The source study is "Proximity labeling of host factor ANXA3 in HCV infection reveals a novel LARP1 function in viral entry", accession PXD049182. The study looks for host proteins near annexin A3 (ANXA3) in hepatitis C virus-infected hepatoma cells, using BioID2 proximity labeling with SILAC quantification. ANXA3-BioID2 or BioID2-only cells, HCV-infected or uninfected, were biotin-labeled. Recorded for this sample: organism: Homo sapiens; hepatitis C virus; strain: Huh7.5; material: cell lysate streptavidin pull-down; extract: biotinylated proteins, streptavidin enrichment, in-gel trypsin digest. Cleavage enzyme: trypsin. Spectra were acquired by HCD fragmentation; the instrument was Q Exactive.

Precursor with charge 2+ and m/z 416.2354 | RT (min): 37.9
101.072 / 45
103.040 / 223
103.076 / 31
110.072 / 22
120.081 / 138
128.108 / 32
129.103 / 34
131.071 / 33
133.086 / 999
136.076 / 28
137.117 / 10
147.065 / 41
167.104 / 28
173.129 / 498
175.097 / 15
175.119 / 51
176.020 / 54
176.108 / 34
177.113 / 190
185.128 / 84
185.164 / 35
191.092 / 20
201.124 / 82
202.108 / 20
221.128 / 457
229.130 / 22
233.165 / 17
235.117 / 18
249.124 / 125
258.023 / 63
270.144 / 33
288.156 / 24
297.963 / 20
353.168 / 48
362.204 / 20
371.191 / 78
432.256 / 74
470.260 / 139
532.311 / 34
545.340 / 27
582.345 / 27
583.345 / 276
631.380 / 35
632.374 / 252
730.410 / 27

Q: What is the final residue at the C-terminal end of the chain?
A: R, that is, arginine.

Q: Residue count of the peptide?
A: Residue count: 7.

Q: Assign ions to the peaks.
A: 185.128 y_1 +R[Label:13C(6)15N(4)], 371.191 y_3 +GE, 470.260 y_4 +V, 583.345 y_5 +L, 730.410 y_6 +F, 249.124 b_2 +TF, 362.204 b_3 +L, 221.128 a_2, 120.081 imm(F)

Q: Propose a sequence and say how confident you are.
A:
#1 TFLVGER[Label:13C(6)15N(4)] 99%

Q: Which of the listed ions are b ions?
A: b2 and b3.

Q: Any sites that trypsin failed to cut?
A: Zero.

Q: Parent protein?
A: Elongation factor 1-gamma (EEF1G, P26641, Homo sapiens), residues 150 to 156.